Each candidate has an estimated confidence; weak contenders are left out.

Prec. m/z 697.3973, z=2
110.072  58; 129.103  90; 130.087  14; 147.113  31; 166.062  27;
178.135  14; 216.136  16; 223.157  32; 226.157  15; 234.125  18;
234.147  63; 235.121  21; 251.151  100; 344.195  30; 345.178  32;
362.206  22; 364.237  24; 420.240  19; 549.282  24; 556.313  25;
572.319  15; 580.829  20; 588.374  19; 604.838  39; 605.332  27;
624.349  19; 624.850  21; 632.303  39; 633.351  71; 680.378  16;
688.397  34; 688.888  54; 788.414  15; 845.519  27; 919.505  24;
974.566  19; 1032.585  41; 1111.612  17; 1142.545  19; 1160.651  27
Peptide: KGPHEKELLQSK
Conf.: 0.99
Elemental formula: C61H104N18O19; Share of listed intensity explained: 73%; Cleavages seen: 10 of 11; Organism: Homo sapiens
Fragment ions:
m/z 110.072: imm(H)
m/z 129.103: y1-18
m/z 130.087: y1-17
m/z 147.113: y1
m/z 216.136: y2-18
m/z 234.147: y2
m/z 235.121: internal PH
m/z 344.195: y3-18
m/z 345.178: y3-17
m/z 362.206: y3
m/z 420.240: b4
m/z 549.282: b5
m/z 556.313: y9^2+
m/z 572.319: b10-17^2+
m/z 580.829: b10^2+
m/z 588.374: y5
m/z 604.838: y10^2+
m/z 624.349: b11^2+
m/z 624.850: b11^2+ M+1
m/z 633.351: y11^2+
m/z 688.397: p-18^2+
m/z 688.888: p-17^2+
m/z 788.414: b7-18
m/z 845.519: y7
m/z 919.505: b8
m/z 974.566: y8
m/z 1032.585: b9
m/z 1111.612: y9
m/z 1160.651: b10

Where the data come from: The origin of the sample is Homo sapiens. The sample: material: cell line; strain: IOSE397. Proteins were subjected to digestion with trypsin. Fragmentation was carried out by HCD.